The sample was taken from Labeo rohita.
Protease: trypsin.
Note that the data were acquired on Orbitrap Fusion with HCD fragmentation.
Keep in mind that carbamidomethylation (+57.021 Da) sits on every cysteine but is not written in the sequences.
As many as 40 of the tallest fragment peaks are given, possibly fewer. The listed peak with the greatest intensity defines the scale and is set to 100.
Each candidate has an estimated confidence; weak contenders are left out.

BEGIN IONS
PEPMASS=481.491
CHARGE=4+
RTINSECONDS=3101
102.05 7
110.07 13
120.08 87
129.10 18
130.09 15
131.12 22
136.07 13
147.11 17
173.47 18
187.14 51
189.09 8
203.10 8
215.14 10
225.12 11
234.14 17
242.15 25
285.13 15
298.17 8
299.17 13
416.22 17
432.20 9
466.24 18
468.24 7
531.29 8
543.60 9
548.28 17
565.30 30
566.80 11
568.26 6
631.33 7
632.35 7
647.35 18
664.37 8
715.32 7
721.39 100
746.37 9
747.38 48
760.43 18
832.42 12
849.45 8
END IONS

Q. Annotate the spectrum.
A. 147.11 (y1 +K); 234.14 (y2 +S); 531.29 (y9 2+); 566.80 (y10 2+ +A); 631.33 (y11 2+ +E); 746.37 (y13 2+ +ET); 543.60 (y14 3+ +H); 432.20 (b3 +FFH); 715.32 (b12 2+); 129.10 (y1-H2O); 130.09 (y1-NH3); 102.05 (immonium E); 110.07 (immonium H); 120.08 (immonium F)

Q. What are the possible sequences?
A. FFHETEAQRPADFLSK
P(correct): 0.99
Likely also present: LQGVVSFGR (2+), giving 242.15 (b2); 299.17 (b3); 466.24 (y4); 565.30 (y5); 721.39 (y7); 849.45 (y8)